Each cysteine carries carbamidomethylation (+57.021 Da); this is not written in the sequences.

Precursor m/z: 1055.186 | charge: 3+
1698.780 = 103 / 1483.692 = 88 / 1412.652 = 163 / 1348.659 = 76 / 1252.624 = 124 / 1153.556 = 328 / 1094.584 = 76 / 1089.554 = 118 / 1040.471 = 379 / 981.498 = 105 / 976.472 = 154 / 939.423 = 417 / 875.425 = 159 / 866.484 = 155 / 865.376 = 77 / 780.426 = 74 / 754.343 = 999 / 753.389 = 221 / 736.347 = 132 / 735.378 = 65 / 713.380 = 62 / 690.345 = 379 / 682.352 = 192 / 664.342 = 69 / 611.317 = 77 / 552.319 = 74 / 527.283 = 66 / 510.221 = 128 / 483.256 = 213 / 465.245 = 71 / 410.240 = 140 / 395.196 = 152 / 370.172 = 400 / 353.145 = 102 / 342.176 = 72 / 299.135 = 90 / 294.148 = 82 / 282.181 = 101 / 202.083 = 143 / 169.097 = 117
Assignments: 169.097 is internal PA; 202.083 is b(2); 282.181 is internal PAI; 294.148 is y(2); 299.135 is b(3); 342.176 is a(4); 353.145 is b(4)-NH3; 370.172 is b(4); 395.196 is y(3); 410.240 is internal PAIQ; 465.245 is b(5)-H2O; 483.256 is b(5); 510.221 is y(4); 611.317 is b(6); 664.342 is b(7)-H2O; 682.352 is b(7); 690.345 is y(6)-CH4SO; 735.378 is b(8)-H2O; 753.389 is b(8); 754.343 is y(6); 865.376 is y(7)-NH3; 875.425 is y(8)-CH4SO; 939.423 is y(8); 976.472 is y(9)-CH4SO; 981.498 is b(10); 1040.471 is y(9); 1089.554 is y(10)-CH4SO; 1094.584 is b(11); 1153.556 is y(10); 1252.624 is y(11); 1348.659 is y(12)-CH4SO; 1412.652 is y(12); 1483.692 is y(13); 1698.780 is y(16)
Assignment: SNPAIQAAIDLTAGAAGGTACVLTGQPFDTM[+15.9949]K
Estimated probability: 99%
Mods: oxidation on M31 | Protein: Mitochondrial ornithine transporter 1 (Slc25a15, A0A0G2K309) | Position in protein: 3-34

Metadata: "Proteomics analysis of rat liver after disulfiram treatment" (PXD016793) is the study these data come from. Source organism: Rattus norvegicus. Sample conditions: strain: Sprague-Dawley; material: liver; treatment: none (standard diet alone); dose: 0 mg/kg body weight; medium: standard diet; time: 12 weeks. The protein sample was treated with trypsin for digestion. Spectra were recorded on Q Exactive using HCD fragmentation.